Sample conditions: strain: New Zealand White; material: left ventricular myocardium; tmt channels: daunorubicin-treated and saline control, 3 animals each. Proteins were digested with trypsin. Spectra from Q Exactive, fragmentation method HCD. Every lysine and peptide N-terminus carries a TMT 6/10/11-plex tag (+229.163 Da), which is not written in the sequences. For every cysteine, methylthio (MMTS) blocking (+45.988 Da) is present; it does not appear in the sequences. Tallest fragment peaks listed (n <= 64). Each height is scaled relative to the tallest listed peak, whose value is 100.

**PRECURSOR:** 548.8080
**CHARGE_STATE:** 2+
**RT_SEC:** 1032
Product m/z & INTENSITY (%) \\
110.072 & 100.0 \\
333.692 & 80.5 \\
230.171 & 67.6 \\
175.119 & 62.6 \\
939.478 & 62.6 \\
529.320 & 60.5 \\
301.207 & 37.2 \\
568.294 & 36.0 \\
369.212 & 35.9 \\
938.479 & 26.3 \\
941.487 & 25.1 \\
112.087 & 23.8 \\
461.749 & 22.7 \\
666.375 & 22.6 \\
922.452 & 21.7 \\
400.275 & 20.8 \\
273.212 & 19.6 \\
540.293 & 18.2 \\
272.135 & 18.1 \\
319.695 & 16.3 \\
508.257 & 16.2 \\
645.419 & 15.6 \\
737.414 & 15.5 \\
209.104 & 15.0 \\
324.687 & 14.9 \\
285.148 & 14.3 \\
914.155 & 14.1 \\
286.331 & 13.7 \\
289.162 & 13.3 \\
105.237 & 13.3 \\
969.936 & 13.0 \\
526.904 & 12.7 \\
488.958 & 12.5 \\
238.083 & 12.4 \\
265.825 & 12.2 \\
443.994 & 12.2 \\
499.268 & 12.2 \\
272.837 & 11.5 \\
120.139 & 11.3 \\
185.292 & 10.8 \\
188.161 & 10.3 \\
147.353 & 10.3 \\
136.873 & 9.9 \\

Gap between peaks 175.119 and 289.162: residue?
The observed gap, 114.043, agrees with the residue mass of asparagine (N), 114.043.

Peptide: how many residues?
The peptide has 8 residues.

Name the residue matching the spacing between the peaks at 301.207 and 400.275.
Subtraction gives 99.068, which matches the residue mass of valine (V) (99.068).

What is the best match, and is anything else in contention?
AVEHAANR (0.99)

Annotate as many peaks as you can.
110.072  imm H
112.087  imm R-17
175.119  y1
209.104  int. HA
230.171  cleaved tag
272.135  y2-17
273.212  a1
289.162  y2
301.207  b1
324.687  b4-18^2
333.692  b4^2
369.212  b5^2
400.275  b2
461.749  b7^2
529.320  b3
540.293  parent-17^2
568.294  y5
666.375  b4
737.414  b5

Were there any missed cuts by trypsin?
Missed sites: 0.

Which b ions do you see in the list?
b1, b2, b3, b4, b5 and b7.

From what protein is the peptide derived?
Very long-chain specific acyl-CoA dehydrogenase, mitochondrial (ACADVL, G1SS41), residues 358 to 365.

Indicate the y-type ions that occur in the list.
y1, y2 and y5.